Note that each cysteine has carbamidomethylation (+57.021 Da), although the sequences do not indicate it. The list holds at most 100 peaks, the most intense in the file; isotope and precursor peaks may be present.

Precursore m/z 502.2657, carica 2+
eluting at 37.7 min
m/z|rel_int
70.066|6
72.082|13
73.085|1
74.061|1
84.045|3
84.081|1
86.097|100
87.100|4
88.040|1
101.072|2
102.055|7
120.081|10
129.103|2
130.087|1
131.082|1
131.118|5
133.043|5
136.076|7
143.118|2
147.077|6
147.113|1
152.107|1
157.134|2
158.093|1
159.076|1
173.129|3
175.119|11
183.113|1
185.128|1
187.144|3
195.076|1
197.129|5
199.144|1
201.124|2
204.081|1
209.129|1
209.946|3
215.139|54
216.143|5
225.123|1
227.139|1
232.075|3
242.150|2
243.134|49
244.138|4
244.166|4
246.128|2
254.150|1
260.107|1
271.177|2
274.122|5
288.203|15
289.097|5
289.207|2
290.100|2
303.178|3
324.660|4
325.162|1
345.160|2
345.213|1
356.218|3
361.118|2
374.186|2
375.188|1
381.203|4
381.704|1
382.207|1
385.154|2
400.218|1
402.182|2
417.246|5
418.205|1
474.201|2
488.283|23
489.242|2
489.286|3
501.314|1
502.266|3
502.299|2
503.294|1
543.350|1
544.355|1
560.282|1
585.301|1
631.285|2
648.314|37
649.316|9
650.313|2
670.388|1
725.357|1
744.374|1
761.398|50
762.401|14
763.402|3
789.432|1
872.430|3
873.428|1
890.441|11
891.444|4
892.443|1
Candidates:
- LELCAEIR - 99%
Chemical formula: C42H74N12O14S
Monoisotopic mass: 1002.5168 Da
Precursor error: +0.0 ppm
Bonds covered: 7 of 7
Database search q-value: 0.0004
Source protein: HrEpiB (sll0576, P74729)
Position in protein: 243-250
Organism: Synechocystis sp.
Neutral mass: 1002.517 Da
Fragment matches:
- 86.097: immonium L/I
- 215.139: a2
- 761.398: y6
- 243.134: b2
- 648.314: y5
- 488.283: y4
- 288.203: y2
- 762.401: y6 isotope
- 175.119: y1
- 890.441: y7
- 649.316: y5 isotope
- 102.055: immonium E
- 417.246: y3
- 133.043: immonium C(cam)
- 216.143: a2 isotope
- 274.122: int. LC
- 381.203: y6^2
- 324.660: y5^2
- 244.138: b2 isotope
- 87.100: immonium L/I isotope
- 891.444: y7 isotope
- 489.286: y4 isotope
- 84.045: immonium E-H2O
- 356.218: b3
- 502.266: precursor^2
- 872.430: y7-H2O
- 763.402: y6 2nd isotope
- 232.075: int. CA
- 474.201: int. ELCA
- 631.285: y5-NH3
- 361.118: int. CAE
- 246.128: int. LC-CO
- 271.177: y2-NH3
- 289.207: y2 isotope
- 345.160: int. LCA
- 325.162: y5^2 isotope
- 225.123: b2-H2O
- 158.093: y1-NH3
- 873.428: y7-H2O isotope
- 381.704: y6^2 isotope
- 744.374: y6-NH3
- 204.081: int. CA-CO
- 382.207: y6^2 2nd isotope
- 892.443: y7 2nd isotope
- 400.218: y3-NH3

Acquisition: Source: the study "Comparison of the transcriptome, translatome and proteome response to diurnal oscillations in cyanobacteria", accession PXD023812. Organism of origin: Synechocystis sp. PCC 6803 substr. GT-I. Recorded for this sample: strain: PCC 6803 substrain GT-I; material: cells; medium: BG-11; setting: turbidostat photobioreactor, artificial day-night light regime, 7% CO2. Digestion was done with trypsin. MS/MS on Q Exactive HF, fragmentation by HCD.